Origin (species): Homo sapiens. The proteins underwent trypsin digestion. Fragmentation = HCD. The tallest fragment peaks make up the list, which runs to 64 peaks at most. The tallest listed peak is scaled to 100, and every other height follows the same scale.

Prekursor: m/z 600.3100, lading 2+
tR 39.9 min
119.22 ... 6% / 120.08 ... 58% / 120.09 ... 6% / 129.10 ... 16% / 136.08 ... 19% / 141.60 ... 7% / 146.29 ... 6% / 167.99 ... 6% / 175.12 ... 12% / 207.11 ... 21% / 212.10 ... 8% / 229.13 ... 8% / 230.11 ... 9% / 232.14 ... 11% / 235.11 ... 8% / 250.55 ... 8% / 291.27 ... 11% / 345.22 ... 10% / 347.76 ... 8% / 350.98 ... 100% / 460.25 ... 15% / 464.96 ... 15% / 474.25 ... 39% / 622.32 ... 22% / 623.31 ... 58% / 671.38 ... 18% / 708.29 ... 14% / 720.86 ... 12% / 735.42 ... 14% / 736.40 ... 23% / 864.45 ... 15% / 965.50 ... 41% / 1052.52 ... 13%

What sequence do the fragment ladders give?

The precursor ion (m/z 600.3100, charge 2+) has a neutral mass of 1198.605 Da.

y-ion series, C-terminus onward, starting at 19.018 (water plus a proton):
y1 175.12: +156.10 = R
y2 232.14: +57.02 = G
y3 345.22: +113.08 = L/I
y4 460.25: +115.03 = possibly D
y5 623.31: +163.06 = Y
y6 736.40: +113.09 = L/I
y7 864.45: +128.05 = Q
y8 965.50: +101.05 = T
y9 1052.52: +87.02 = S
Last y ion to MH+: 147.09 = F

Together the steps give FSTQLY{115.03}LGR, with each open stretch written as its mass. L stands for leucine or isoleucine, which have the same mass.

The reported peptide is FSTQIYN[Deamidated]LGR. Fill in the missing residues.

N[Deamidated] accounts for the 115.03 gap (calc. 115.027).
The whole peptide comes to 1198.598 Da, against 1198.605 measured.

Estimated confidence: almost certain, 98%
Matched peaks:
120.08,immonium F
136.08,immonium Y
175.12,y1
207.11,a2
212.10,internal TQ-H2O
230.11,internal TQ
232.14,y2
235.11,b2
345.22,y3
460.25,y4
474.25,y8-H2O 2+
623.31,y5
736.40,y6
864.45,y7
965.50,y8
1052.52,y9